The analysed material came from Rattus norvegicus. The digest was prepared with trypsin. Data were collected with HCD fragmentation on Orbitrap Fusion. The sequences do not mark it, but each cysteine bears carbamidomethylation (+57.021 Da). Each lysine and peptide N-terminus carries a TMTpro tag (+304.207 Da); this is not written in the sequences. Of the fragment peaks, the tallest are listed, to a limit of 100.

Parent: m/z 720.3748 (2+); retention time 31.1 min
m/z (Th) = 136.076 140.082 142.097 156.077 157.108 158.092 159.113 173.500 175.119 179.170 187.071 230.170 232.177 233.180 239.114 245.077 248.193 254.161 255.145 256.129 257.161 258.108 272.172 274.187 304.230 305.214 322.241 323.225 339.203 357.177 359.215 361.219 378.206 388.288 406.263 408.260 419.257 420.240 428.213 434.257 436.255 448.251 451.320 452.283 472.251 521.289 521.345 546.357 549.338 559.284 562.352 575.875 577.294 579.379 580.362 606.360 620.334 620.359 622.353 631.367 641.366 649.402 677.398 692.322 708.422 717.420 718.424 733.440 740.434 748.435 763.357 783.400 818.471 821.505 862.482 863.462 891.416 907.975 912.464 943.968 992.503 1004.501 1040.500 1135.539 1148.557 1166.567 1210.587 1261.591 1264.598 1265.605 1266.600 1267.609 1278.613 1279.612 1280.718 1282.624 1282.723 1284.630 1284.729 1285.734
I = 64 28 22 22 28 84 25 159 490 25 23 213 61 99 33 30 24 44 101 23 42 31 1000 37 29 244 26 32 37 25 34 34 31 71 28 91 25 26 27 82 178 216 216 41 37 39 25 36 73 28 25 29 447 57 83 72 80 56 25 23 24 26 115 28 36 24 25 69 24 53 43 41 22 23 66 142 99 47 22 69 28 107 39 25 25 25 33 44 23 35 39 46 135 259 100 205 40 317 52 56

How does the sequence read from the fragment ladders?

For the precursor at m/z 720.3748 in charge state 2+, the neutral mass is 1438.735 Da.

Stepping through the y ions from the C-terminus, beginning from water plus a proton (19.018):
y1 175.119: +156.101 = R
y2 274.187: +99.068 = V
y3 361.219: +87.032 = S
y4 448.251: +87.032 = S
y5 577.294: +129.043 = E
y6 692.322: +115.028 = D
y7 763.357: +71.035 = A
y? 891.416: +128.059 = a gap that may be Q, or A + G (this step gives no order)
y? 1004.501: +113.085 = L/I
Between the last y ion and the whole peptide (MH+): 435.24 = M with the terminal +304.21

Reading the b ions from the N-terminus, with a proton (1.007) as the start:
b1 436.255: +435.248 = M with the terminal +304.21
b2 549.338: +113.083 = L/I
b3 606.360: +57.022 = G
b4 677.398: +71.038 = A
b5 748.435: +71.037 = A
b6 863.462: +115.027 = D
b7 992.503: +129.041 = E
b9 1166.567: +174.064 = tentatively S + S
Mass difference, last b ion to MH+ minus H2O: 255.16 = a gap that may be R + V (this step gives no order)

The match is MLGAADESSVR (calculated mass 1438.741 Da). The ladders do not distinguish L from I.

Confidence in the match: confident
Assignments:
- y1-H2O, 157.108
- y1-NH3, 158.092
- y1, 175.119
- y2-NH3, 257.161
- internal AAD, 258.108
- y2, 274.187
- tag ion, 305.214
- y3, 361.219
- a1, 408.260
- b1, 436.255
- y4, 448.251
- a2, 521.345
- b2, 549.338
- y5-H2O, 559.284
- y5, 577.294
- b3, 606.360
- a4, 649.402
- b4, 677.398
- y6, 692.322
- b5, 748.435
- y7, 763.357
- b6, 863.462
- y9, 891.416
- b7, 992.503
- y10, 1004.501
- b9-H2O, 1148.557
- b9, 1166.567